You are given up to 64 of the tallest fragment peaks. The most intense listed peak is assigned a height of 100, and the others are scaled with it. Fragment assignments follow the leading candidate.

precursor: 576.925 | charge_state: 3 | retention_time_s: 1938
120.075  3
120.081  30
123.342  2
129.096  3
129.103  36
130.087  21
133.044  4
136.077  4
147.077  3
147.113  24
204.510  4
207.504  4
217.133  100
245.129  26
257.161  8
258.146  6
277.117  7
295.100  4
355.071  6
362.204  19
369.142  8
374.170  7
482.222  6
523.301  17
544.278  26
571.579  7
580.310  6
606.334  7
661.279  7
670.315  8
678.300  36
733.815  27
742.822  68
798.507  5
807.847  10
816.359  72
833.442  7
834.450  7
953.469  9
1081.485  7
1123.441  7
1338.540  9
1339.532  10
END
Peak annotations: y1 = 147.113 | y3 = 362.204 | y5 = 580.310 | y8 = 953.469 | y11^2 = 678.300 | y12^2 = 742.822 | y13^2 = 816.359 | b2 = 245.129 | b3 = 374.170 | y1-H2O = 129.103 | y1-NH3 = 130.087 | y2-H2O = 257.161 | y2-NH3 = 258.146 | y12-H2O^2 = 733.815 | y13-NH3^2 = 807.847 | a2 = 217.133 | int(FE) = 277.117 | imm F = 120.081 | imm C(cam) = 133.044
Matches:
* PFEC(+57.02)NQC(+57.02)GRAFSQK 99%
Mods: carbamidomethylation on C4 and carbamidomethylation on C7; Elemental formula: C72H109N23O23S2; Calculated mass: 1727.7508 Da; Species: Homo sapiens; Neutral mass: 1727.753 Da

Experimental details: Biological source: Homo sapiens. Conditions of this sample: strain: U2OS; extract: His10-SUMO-2 conjugate purification (denaturing). Digestion of the proteins employed trypsin. Method used for fragmentation: HCD.